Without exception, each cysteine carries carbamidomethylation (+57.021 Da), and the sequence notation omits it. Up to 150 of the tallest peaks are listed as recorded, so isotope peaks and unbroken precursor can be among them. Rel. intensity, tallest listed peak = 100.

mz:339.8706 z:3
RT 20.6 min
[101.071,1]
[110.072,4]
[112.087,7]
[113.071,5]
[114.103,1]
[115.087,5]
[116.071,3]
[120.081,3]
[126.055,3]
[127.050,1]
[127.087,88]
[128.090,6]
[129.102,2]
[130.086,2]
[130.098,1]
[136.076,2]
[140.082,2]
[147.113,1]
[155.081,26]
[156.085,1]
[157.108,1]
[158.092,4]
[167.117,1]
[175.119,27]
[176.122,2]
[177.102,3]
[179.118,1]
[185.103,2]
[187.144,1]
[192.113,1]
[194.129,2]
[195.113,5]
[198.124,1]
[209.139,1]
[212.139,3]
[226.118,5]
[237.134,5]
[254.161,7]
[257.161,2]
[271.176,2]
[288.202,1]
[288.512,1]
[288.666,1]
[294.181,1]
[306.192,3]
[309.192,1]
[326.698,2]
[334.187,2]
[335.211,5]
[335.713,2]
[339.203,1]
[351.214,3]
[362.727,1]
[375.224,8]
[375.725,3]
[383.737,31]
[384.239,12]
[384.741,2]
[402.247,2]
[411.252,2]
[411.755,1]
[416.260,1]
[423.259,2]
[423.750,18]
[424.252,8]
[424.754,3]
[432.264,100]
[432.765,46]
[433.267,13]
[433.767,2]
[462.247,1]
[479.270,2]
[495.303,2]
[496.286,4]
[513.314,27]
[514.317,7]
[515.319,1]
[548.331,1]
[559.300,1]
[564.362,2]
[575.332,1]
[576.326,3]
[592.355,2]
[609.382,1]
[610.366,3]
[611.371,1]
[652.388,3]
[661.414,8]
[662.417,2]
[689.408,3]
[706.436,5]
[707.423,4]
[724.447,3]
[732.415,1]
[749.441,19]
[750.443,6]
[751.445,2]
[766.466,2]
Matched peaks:
175.119: y1
288.202: y2
416.260: y3
513.314: y4
257.161: y4^2+
335.211: y5^2+
766.466: y6
383.737: y6^2+
432.264: y7^2+
288.512: y7^3+
155.081: b2
157.108: y1-H2O
158.092: y1-NH3
271.176: y2-NH3
495.303: y4-H2O
496.286: y4-NH3
652.388: y5-NH3
326.698: y5-NH3^2+
749.441: y6-NH3
375.224: y6-NH3^2+
423.750: y7-NH3^2+
127.087: a2
167.117: internal PP-CO
195.113: internal PP
198.124: internal PQ-CO
226.118: internal PQ
254.161: internal PR
339.203: internal PQL
351.214: internal PPR
479.270: internal PRPQ
576.326: internal PPRPQ
592.355: internal PRPQL
689.408: internal PPRPQL
101.071: imm Q
112.087: imm R-NH3
128.090: a2 M+1
156.085: b2 M+1
176.122: y1 M+1
335.713: y5^2+ M+1
375.725: y6-NH3^2+ M+1
384.239: y6^2+ M+1
384.741: y6^2+ M+2
424.252: y7-NH3^2+ M+1
424.754: y7-NH3^2+ M+2
432.765: y7^2+ M+1
433.267: y7^2+ M+2
433.767: y7^2+ M+3
514.317: y4 M+1
515.319: y4 M+2
750.443: y6-NH3 M+1
751.445: y6-NH3 M+2
Top hit: GPPPRPQLR (prob. 99%)
Formula: C45H76N16O11
Precursor error: +2.0 ppm
Intensity explained: 83%
Backbone bonds with an ion: 7 of 8
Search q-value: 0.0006

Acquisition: Sample species: Equus caballus. Sample conditions: material: synovial fluid; extract: native (no depletion). The proteins had been digested by trypsin. The instrument in this experiment was Q Exactive.